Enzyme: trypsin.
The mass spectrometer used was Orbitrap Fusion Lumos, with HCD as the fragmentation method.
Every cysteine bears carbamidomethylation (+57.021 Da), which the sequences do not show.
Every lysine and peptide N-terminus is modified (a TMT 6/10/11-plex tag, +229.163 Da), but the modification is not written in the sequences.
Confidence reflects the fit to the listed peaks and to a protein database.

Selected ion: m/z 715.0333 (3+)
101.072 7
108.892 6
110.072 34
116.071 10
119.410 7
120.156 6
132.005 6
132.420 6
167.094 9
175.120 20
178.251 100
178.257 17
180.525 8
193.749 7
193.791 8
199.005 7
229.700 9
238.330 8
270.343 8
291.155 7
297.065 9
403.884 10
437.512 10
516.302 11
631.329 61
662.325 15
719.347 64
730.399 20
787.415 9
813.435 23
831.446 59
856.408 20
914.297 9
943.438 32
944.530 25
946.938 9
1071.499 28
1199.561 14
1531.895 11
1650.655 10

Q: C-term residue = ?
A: Arginine, written R.

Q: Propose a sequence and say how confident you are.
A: TGQDVTIQQSHGGSGSQAR
Match probability: 99%
Other candidates: n/a

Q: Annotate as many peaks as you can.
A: 175.120 y1, 662.325 y7, 719.347 y8, 856.408 y9, 943.438 y10, 1071.499 y11, 1199.561 y12, 516.302 b3, 631.329 b4, 730.399 b5, 831.446 b6, 944.530 b7, 813.435 b6-H2O, 101.072 imm. Q, 110.072 imm. H

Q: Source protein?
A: Sulfate-binding protein (Dhaf_4118, B8FTN5), residues 79 to 97.

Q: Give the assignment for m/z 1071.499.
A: For m/z 1071.499, the assignment is y11: the last 11 residues (QSHGGSGSQAR), charge 1+.

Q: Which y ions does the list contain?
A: y1, y7, y8, y9, y10, y11 and y12.